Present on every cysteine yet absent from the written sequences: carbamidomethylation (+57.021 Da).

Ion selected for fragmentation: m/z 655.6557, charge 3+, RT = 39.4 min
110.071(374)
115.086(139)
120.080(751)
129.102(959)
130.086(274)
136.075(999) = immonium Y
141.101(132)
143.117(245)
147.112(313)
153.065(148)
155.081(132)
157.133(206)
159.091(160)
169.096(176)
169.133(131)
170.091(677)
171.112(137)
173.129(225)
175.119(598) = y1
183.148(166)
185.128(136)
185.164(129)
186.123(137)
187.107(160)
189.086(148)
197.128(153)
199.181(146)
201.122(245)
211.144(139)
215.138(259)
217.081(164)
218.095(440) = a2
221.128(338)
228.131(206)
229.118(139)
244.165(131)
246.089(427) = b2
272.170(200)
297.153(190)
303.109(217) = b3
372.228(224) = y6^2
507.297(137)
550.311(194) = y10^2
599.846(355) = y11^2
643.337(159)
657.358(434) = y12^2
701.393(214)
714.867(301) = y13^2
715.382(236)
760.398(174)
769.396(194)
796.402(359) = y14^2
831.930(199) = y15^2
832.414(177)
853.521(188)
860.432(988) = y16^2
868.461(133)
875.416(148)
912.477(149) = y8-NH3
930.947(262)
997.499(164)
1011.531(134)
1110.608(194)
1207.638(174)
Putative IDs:
#1 NMGAYDDVAVADALRVER (confidence 99%)
Mods: none
Elemental formula: C82H133N25O29S
Precursor error: +1.6 ppm
Bond coverage: 9 of 17
Peptide ends: one end was not made by the enzyme

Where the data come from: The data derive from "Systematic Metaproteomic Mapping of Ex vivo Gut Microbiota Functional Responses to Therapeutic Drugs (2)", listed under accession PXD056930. The digestion used trypsin. Recorded with HCD fragmentation (instrument: Orbitrap Exploris 480).